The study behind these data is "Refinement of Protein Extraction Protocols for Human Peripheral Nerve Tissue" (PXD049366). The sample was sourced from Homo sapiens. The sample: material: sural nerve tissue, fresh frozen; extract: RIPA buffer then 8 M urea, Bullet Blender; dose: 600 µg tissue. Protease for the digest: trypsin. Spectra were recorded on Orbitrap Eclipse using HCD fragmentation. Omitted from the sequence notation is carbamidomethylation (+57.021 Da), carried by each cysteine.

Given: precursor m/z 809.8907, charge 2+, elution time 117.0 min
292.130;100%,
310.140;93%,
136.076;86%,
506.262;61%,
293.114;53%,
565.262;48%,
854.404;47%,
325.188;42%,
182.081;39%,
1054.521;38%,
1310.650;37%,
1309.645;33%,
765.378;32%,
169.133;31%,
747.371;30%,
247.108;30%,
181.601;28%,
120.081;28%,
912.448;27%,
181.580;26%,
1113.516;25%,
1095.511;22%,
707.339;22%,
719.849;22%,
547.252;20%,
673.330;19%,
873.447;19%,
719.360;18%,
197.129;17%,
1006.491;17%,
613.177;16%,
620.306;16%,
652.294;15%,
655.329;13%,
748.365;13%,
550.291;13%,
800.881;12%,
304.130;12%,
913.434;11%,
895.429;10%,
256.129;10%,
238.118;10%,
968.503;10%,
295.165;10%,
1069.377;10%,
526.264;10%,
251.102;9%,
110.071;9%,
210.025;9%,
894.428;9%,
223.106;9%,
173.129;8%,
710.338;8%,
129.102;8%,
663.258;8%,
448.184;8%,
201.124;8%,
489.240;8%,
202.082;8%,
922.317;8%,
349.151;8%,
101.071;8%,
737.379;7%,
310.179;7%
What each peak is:
- Imm-Q, 101.071
- Imm-F, 120.081
- Imm-Y, 136.076
- PV-CO internal, 169.133
- SL-CO internal, 173.129
- y1, 182.081
- PV internal, 197.129
- SL internal, 201.124
- SN internal, 202.082
- SY-CO internal, 223.106
- SY internal, 251.102
- y2-H2O, 292.130
- y2-NH3, 293.114
- b3-H2O, 304.130
- y2, 310.140
- PVQ internal, 325.188
- FSN internal, 349.151
- b5-H2O, 448.184
- y4-NH3, 489.240
- y4, 506.262
- b6-H2O, 547.252
- b6, 565.262
- y5, 620.306
- b7, 652.294
- y6, 707.339
- a8, 737.379
- b8-H2O, 747.371
- b8, 765.378
- prec-H2O++, 800.881
- y7, 854.404
- b9, 912.448
- y9, 1054.521
- b11-H2O, 1095.511
- b11, 1113.516
- b13, 1309.645
- b13 isotope, 1310.650
Assignment: ASYSGVSLFSNPVQY (prob. 99%)
Matched intensity: 74%
Bonds covered: 8 of 14
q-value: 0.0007
Source protein: Decorin (DCN, P07585)
Location: 322-336
Neutral mass: 1617.767 Da
Peptide ends: one end was not made by the enzyme
Residues the ladder does not order: A1-V6, P12-V13